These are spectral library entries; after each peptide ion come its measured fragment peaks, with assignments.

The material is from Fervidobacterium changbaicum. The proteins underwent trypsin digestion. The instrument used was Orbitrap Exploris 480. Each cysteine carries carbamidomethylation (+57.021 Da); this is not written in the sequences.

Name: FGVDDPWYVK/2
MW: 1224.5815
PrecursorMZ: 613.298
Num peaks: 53
120.050 4
120.081 100 imm(F)
125.808 5
129.102 44 y1-H2O
130.049 4
130.065 6
130.086 11 y1-NH3
136.076 14 imm(Y)
147.113 16 y1
157.097 5
159.091 5 imm(W)
171.112 5
173.128 7
175.119 10
177.103 5 a2
197.129 9
199.180 4
205.097 19 b2
215.139 12
216.098 5
216.138 5
226.537 79
226.569 60
234.144 12
242.150 7
243.135 5
254.148 7
284.141 7
312.170 6
312.751 5
344.150 6
347.230 6
357.196 5
397.195 5
409.246 7 y3
422.213 12
447.201 8 internal-PWY
468.253 5
551.252 27
552.263 7
562.315 11
664.341 18
673.348 7
690.385 6
692.379 31 y5
727.415 10
793.380 37
803.458 13
807.411 5 y6
922.428 17 y7
932.506 11
1035.526 6
1078.526 12 y9
Match probability: 99%

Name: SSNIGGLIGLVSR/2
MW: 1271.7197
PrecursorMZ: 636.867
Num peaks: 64
120.081 17
129.065 6
129.102 14
133.043 9
133.061 23
136.076 9
147.076 6 a2
147.113 8
171.113 4 internal-IG
175.072 6 b2
175.118 10 y1
181.060 6
183.112 4
183.148 10
185.166 3
187.071 4
187.143 4
199.180 3
200.140 16 internal-NI-CO
201.122 4
203.102 2
204.098 6
211.144 8
226.552 46
226.579 3
228.134 8 internal-NI
235.106 3
244.129 14
245.128 3 y2-NH3
261.120 4 a3
262.152 4 y2
271.104 7 b3-H2O
272.067 12
289.114 19 b3
346.138 3
357.178 3
361.162 3
374.203 7 a4
402.202 3 b4
421.189 4
423.132 3
423.224 3
474.300 3 y4
480.739 2
490.204 2
522.971 3
530.778 2
531.325 20 y5
612.287 3 b7-NH3
618.304 5
619.330 3
628.354 2 p-NH3 2+
629.318 4 b7
644.407 19 y6
757.492 5 y7
814.513 19 y8
850.396 3
871.535 100 y9
949.491 3
984.612 14 y10
1013.467 3
1029.462 3
1057.447 4
1098.649 5 y11
Match probability: 99%

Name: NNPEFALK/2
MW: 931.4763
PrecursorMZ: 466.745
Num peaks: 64
120.081 100 imm(F)
126.055 7
129.066 7
129.102 89 y1-H2O
130.065 21
130.086 40 y1-NH3
136.075 35
142.061 7
147.112 62 y1
159.092 18
167.044 8
169.133 8
175.119 21
184.071 30
195.040 11
195.076 8
199.108 8
201.122 7
202.081 20
212.066 20 b2-NH3
213.087 12
215.138 44
216.135 14
220.152 8
221.128 13
226.118 8
226.547 47
227.102 7
229.094 13 b2
230.077 18
231.094 35
234.145 33
241.081 20
243.134 17
244.130 10
247.145 10
248.147 11
249.123 36
259.091 30
260.196 8 y2
272.171 18
276.101 10
301.129 7
352.699 12 y6 2+
374.171 13 internal-PEF
388.153 9
392.696 25
409.752 20
420.224 12
439.721 15
445.207 11 internal-PEFA
461.265 8
478.300 10 y4
504.251 9
513.255 19
534.265 21
545.284 18
574.345 13
633.292 10
662.357 17
673.343 7
704.394 35 y6
777.396 24
878.433 31
Match probability: 95%